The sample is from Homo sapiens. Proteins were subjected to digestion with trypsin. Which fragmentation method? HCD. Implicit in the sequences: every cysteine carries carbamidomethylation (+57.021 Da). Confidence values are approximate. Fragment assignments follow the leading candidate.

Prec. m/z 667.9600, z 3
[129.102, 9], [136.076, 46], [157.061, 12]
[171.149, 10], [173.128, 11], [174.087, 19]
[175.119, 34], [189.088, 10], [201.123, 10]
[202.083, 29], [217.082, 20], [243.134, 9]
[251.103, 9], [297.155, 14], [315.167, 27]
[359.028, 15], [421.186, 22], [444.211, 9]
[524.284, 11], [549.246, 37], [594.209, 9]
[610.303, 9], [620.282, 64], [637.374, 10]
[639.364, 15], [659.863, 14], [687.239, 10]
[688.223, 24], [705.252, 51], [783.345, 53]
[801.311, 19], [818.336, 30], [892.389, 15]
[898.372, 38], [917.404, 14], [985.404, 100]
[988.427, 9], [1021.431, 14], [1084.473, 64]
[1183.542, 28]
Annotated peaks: [(136.08, "imm. Y"), (175.12, "y1"), (189.09, "a2"), (217.08, "b2"), (421.19, "y3"), (549.25, "y4"), (620.28, "y5"), (687.24, "b6-H2O"), (688.22, "b6-NH3"), (705.25, "b6"), (783.35, "y6"), (801.31, "b7-NH3"), (818.34, "b7"), (898.37, "y7"), (917.40, "b8"), (985.40, "y8"), (1084.47, "y9"), (1183.54, "y10")]
Leading candidate: TDMDNQIVVSDYAQMDR with an M+1 precursor (90%)
Calculated mass: 1999.8615 Da | Explained intensity: 70% | Bond coverage: 11 of 16 | Protein match: T-complex protein 1 subunit delta (CCT4, P50991) | Measured neutral mass: 2000.858 Da (M+1 peak) | Order not shown by the fragments: T1-D2, M3-Q6, M15-D16